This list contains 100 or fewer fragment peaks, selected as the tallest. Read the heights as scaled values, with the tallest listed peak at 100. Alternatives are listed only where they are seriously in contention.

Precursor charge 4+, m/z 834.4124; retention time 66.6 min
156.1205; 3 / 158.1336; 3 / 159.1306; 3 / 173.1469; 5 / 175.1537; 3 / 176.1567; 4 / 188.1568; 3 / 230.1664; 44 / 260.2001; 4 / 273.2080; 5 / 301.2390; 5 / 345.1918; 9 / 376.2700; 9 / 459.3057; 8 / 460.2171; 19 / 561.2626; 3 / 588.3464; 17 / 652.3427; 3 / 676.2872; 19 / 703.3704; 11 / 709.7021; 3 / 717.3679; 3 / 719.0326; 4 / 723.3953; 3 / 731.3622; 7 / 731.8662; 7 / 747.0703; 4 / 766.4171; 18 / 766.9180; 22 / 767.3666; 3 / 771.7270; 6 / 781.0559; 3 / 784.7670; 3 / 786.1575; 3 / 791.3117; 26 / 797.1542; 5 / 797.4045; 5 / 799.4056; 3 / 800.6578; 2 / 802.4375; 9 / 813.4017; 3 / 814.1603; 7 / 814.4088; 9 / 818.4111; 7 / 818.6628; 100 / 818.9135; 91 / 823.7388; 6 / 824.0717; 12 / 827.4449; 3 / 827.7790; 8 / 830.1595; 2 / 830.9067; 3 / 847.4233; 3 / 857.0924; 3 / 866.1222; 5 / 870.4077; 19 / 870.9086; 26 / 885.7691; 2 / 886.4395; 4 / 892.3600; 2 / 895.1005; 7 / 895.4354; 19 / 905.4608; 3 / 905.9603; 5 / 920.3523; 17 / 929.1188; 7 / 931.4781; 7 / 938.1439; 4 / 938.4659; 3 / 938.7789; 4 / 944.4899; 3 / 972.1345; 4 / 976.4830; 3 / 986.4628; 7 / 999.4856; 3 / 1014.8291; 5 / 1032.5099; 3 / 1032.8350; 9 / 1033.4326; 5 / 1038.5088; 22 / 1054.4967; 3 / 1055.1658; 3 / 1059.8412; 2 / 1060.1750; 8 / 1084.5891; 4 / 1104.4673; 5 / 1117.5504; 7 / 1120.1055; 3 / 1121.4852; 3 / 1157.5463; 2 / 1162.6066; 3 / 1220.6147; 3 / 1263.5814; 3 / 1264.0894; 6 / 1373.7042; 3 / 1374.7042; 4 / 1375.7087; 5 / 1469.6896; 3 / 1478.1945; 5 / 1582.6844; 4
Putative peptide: [TMT6plex]-DDTDDEIAK[TMT6plex]YDGK[TMT6plex]WEVDEM[Oxidation]K[TMT6plex]
Estimated confidence: secure
Mods: a TMT 6/10/11-plex tag on the N-terminus, a TMT 6/10/11-plex tag on K9, a TMT 6/10/11-plex tag on K13, oxidation on M19 and a TMT 6/10/11-plex tag on K20
Chemical formula: C134[13C]16H232N28[15N]4O50S
Organism: Mus musculus
Precursor neutral mass: 3333.620 Da
Matched peaks: 376.2700 (y1), 652.3427 (y3), 767.3666 (y4), 345.1918 (b1), 460.2171 (b2), 561.2626 (b3), 676.2872 (b4), 791.3117 (b5), 920.3523 (b6), 1033.4326 (b7), 1104.4673 (b8), 731.3622 (b9(2+)), 870.4077 (b11(2+)), 823.7388 (b15(3+)), 895.1005 (b17(3+)), 459.3057 (y2-CH4SO), 588.3464 (y3-CH4SO), 703.3704 (y4-CH4SO), 802.4375 (y5-CH4SO), 931.4781 (y6-CH4SO), 1117.5504 (y7-CH4SO), 892.3600 (a6), 818.4111 (precursor-CH4SO(4+)), 830.1595 (precursor-NH3(4+)), 230.1664 (whole tag), 731.8662 (b9(2+)+i), 824.0717 (b15(3+)+i), 870.9086 (b11(2+)+i), 895.4354 (b17(3+)+i)

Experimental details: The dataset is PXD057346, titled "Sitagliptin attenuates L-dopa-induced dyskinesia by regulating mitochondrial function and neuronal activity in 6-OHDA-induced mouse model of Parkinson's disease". Material from Mus musculus was analysed. Sample details: run type: fraction series; material: striatum; mixed conditions: vehicle + L-dopa and sitagliptin + L-dopa; fraction: fraction 03. Proteolytic enzyme: trypsin. Acquired on Orbitrap Exploris 240 with HCD.